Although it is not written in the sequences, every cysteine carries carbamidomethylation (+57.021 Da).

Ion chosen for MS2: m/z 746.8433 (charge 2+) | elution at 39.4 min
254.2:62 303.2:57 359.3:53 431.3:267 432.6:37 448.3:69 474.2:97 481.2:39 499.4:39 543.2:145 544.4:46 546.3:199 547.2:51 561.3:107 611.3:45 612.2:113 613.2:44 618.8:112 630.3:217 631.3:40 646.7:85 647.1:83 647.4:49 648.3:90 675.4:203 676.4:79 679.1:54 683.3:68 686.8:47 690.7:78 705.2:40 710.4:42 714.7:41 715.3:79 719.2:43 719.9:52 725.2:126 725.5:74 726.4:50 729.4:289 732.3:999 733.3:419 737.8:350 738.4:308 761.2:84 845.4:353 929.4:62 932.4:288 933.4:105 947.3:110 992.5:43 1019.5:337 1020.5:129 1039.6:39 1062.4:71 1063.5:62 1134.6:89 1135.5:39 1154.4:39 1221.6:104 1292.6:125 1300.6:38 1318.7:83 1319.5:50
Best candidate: ISASDSSLGEDGAQR 99%
Modified residues: none | Error: -5.4 ppm | Matched intensity: 72% | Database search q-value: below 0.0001 | Source protein: Adenylate kinase (AB1Y20_020634, A0AB34JXS7) | Species: Prymnesium parvum | Measured neutral mass: 1491.672 Da | Order not fixed by the main ion series: I1-S2, G12-A13
Peak labels:
- b3-18, 254.2
- y2, 303.2
- b4, 359.3
- y4, 431.3
- b5, 474.2
- b6-18, 543.2
- y5, 546.3
- y5+i, 547.2
- b6, 561.3
- y12(2+), 611.3
- b7-18, 630.3
- b7-18+i, 631.3
- y13(2+), 646.7
- b7, 648.3
- y6, 675.4
- y6+i, 676.4
- y7-17, 715.3
- y7, 732.3
- y7+i, 733.3
- precursor-18(2+), 737.8
- y8, 845.4
- b10-18, 929.4
- y9, 932.4
- y9+i, 933.4
- b10, 947.3
- y10, 1019.5
- y10+i, 1020.5
- b11, 1062.4
- y11, 1134.6
- y11+i, 1135.5
- y12, 1221.6
- y13, 1292.6
- b14-18, 1300.6
- b14, 1318.7
- b14+i, 1319.5

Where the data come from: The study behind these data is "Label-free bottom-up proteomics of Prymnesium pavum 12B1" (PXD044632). Sample origin: Prymnesium parvum. Digestion: trypsin. Fragment spectra were generated by CID and measured on Orbitrap Fusion. Fragment masses are of low resolution, good to about 0.5 m/z.